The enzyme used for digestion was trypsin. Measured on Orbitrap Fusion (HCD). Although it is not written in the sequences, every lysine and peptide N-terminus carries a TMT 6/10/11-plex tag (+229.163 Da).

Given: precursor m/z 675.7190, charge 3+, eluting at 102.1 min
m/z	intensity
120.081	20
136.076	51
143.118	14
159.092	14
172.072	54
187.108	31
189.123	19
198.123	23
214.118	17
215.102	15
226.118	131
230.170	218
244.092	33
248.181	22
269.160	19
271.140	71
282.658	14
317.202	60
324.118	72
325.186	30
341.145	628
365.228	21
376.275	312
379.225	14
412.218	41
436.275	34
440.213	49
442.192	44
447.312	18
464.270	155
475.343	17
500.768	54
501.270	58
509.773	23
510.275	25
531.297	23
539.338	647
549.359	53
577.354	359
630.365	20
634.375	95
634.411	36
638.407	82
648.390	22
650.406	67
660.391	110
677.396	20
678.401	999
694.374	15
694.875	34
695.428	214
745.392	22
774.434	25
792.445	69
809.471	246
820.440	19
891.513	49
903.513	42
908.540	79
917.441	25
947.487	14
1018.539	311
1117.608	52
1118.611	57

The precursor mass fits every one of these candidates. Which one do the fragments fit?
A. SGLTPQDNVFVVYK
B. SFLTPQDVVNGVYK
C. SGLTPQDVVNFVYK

It's B: SFLTPQDVVNGVYK. How many b and y ions does each candidate match? 4 for A, 13 for B and 4 for C.

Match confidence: 0.99
Assigned peaks:
678.401,b4
539.338,y2
341.145,PQD internal
577.354,b3
376.275,y1
1018.539,b7
809.471,y5
230.170,intact tag
695.428,y4
464.270,b2
226.118,PQ internal
660.391,b4-18
638.407,y3
908.540,y6
271.140,VNG internal
792.445,y5-17
650.406,a4
317.202,b1
1118.611,b8+i
172.072,NG internal
549.359,a3
1117.608,b8
136.076,imm(Y)
440.213,PQDV internal
891.513,y6-17
442.192,TPQD internal
903.513,b6
436.275,a2
244.092,QD internal
187.108,DV-28 internal
198.123,PQ-28 internal
120.081,imm(F)
214.118,VN internal
215.102,DV internal